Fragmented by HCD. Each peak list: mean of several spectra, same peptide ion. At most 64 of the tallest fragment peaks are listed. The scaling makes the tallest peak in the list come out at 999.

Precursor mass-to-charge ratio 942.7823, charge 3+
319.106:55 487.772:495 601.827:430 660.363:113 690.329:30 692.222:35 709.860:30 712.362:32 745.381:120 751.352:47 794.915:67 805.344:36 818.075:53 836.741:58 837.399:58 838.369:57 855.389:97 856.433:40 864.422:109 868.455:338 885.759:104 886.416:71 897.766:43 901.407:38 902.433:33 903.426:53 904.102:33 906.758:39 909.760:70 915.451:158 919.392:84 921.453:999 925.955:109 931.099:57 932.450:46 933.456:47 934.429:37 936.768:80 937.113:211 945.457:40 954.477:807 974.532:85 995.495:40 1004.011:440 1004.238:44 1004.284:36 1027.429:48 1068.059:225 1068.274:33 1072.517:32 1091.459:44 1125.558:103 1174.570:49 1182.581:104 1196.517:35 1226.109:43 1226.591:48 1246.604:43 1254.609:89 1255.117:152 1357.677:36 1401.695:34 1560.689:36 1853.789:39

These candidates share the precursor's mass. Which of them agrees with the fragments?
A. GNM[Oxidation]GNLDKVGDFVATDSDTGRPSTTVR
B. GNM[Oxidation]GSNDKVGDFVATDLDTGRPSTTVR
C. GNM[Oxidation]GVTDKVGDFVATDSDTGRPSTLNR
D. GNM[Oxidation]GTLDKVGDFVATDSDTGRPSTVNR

Answer B: GNM[Oxidation]GSNDKVGDFVATDLDTGRPSTTVR.

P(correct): 99%
Ion assignments:
921.45	p-CH4SO³⁺
954.48	y18²⁺
487.77	y9²⁺
1004.01	y19²⁺
601.83	y11²⁺
868.46	y16²⁺
1068.06	y20²⁺
937.11	p-NH3³⁺
1255.12	y24²⁺ isotope
745.38	y14²⁺
660.36	y6
925.96	y17²⁺
885.76	y25³⁺
1182.58	y22²⁺
1125.56	y21²⁺
855.39	b9-CH4SO
1254.61	y24²⁺
974.53	y9
919.39	b9
936.77	p-H2O³⁺
794.92	y15²⁺
836.74	y24³⁺
319.11	b3
1027.43	b11-CH4SO
1226.59	y23²⁺ isotope
1091.46	b11
1226.11	y23²⁺
945.46	y18-H2O²⁺
995.50	y19-NH3²⁺
1560.69	b16-CH4SO
692.22	b7
1401.70	y13-NH3
1072.52	y10-NH3
709.86	y13²⁺